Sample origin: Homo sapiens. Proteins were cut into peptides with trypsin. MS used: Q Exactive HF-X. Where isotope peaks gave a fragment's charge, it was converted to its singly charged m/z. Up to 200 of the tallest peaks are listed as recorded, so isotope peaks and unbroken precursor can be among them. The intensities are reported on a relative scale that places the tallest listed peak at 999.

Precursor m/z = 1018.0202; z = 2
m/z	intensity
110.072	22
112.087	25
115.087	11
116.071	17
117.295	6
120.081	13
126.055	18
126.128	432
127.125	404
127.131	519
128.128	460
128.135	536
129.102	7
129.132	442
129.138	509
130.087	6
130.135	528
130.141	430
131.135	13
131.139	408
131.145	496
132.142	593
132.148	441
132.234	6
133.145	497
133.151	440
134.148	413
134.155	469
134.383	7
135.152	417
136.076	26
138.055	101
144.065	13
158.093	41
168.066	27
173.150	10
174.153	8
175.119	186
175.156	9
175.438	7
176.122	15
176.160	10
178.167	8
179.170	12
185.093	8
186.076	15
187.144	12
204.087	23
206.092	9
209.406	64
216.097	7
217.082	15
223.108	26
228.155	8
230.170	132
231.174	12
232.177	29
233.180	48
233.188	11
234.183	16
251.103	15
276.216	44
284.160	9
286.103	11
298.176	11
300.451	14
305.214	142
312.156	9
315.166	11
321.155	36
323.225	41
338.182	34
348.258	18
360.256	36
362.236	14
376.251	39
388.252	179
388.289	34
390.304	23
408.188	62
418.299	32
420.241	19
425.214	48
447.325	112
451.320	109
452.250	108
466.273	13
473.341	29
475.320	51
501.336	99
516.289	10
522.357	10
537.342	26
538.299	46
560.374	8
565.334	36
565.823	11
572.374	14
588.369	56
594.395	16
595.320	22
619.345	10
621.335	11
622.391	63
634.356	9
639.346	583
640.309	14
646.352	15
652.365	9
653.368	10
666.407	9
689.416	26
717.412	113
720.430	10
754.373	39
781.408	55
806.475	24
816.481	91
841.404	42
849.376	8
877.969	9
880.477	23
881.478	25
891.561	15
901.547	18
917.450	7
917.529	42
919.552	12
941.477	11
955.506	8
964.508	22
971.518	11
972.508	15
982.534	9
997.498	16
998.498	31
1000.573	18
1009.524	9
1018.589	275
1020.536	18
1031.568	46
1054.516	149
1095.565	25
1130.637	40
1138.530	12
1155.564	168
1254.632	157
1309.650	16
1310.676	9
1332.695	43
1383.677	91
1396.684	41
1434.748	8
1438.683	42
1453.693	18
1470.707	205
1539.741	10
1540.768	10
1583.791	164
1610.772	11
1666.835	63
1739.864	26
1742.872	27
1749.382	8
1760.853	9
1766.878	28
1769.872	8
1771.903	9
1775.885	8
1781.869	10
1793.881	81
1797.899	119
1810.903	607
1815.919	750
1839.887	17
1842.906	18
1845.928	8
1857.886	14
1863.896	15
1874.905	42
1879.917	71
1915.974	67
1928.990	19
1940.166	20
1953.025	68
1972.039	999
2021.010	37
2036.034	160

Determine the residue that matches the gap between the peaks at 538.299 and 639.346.
The gap comes to 101.047. The residue that fits is threonine (T), residue mass 101.048.

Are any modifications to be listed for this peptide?
Yep: a TMTpro tag on the N-terminus and oxidation on M1.

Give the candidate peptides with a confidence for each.
(tmtpro)-M(ox)ISEVTGGVSDTISYR
Confidence in the match: confident

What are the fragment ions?
- 175.119: y1+
- 338.182: y2+
- 425.214: y3+
- 538.299: y4+
- 639.346: y5+
- 754.373: y6+
- 841.404: y7+
- 997.498: y9+
- 1054.516: y10+
- 1155.564: y11+
- 1254.632: y12+
- 1383.677: y13+
- 1470.707: y14+
- 1583.791: y15+
- 452.250: b1+
- 565.334: b2+
- 652.365: b3+
- 781.408: b4+
- 880.477: b5+
- 1095.565: b8+
- 1396.684: b11+
- 158.093: y1-NH3+
- 321.155: y2-NH3+
- 408.188: y3-NH3+
- 621.335: y5-H2O+
- 1138.530: y11-NH3+
- 1453.693: y14-NH3+
- 501.336: b2-CH4SO+
- 588.369: b3-CH4SO+
- 634.356: b3-H2O+
- 717.412: b4-CH4SO+
- 816.481: b5-CH4SO+
- 917.529: b6-CH4SO+
- 1020.536: b7-H2O+
- 1031.568: b8-CH4SO+
- 1130.637: b9-CH4SO+
- 1332.695: b11-CH4SO+
- 1842.906: b15-H2O+
- 537.342: a2+
- 216.097: int(TGG)
- 315.166: int(VTGG)
- 112.087: immonium R-NH3
- 136.076: immonium Y
- 305.214: intact tag
- 126.128: tag reporter
- 127.125: tag reporter
- 127.131: tag reporter
- 128.128: tag reporter
- 128.135: tag reporter
- 129.132: tag reporter
- 129.138: tag reporter
- 130.135: tag reporter
- 130.141: tag reporter
- 131.135: tag reporter
- 131.139: tag reporter
- 131.145: tag reporter
- 132.142: tag reporter
- 132.148: tag reporter
- 133.145: tag reporter
- 133.151: tag reporter
- 134.148: tag reporter
- 134.155: tag reporter
- 135.152: tag reporter
- 176.122: y1+ iso1
- 881.478: b5+ iso1

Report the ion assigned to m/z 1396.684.
Peak m/z 1396.684 -> b11+: the first 11 residues (MISEVTGGVSD), charge 1+.

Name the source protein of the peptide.
Allograft inflammatory factor 1-like (AIF1L, Q9BQI0), residues 91 to 106.

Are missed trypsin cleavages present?
No missed sites.

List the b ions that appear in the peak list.
b1, b2, b3, b4, b5, b8 and b11.